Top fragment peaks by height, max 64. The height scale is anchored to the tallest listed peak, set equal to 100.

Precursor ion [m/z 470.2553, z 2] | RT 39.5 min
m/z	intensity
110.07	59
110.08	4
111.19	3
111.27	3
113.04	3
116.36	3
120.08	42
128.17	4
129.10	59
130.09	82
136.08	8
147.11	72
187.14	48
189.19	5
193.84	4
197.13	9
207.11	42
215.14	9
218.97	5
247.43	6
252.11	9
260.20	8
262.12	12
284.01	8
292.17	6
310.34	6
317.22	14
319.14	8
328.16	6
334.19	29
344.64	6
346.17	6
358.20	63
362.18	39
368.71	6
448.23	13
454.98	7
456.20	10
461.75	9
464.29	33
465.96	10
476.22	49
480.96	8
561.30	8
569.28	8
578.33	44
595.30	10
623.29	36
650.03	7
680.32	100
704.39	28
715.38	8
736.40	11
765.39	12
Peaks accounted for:
110.07	immonium H
120.08	immonium F
129.10	y1-H2O
130.09	y1-NH3
147.11	y1
197.13	a2
207.11	b2-H2O
252.11	int. HN
260.20	y2
262.12	int. NF
317.22	y3
319.14	int. NFG
334.19	a3
358.20	y6++
362.18	b3
448.23	a4
456.20	int. HNFG
461.75	precursor-NH3++
464.29	y4
476.22	b4
561.30	y5-NH3
578.33	y5
595.30	a5
623.29	b5
680.32	b6
715.38	y6
Candidate peptides:
#1 [Gln->pyro-Glu]-QLHNFGIK [99%]
Mods: cyclisation to pyroglutamate on the N-terminus
Elemental formula: C44H66N12O11
Mass error: -1.4 ppm
Explained intensity: 78%
Cleavages seen: 6 of 7
Protein match: Lysine-specific histone demethylase 2 (KDM1B, Q8NB78)
Residues: 400-407
Observed mass: 938.496 Da

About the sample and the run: The sample was prepared from Homo sapiens. Cleavage enzyme: trypsin. Fragmented by HCD.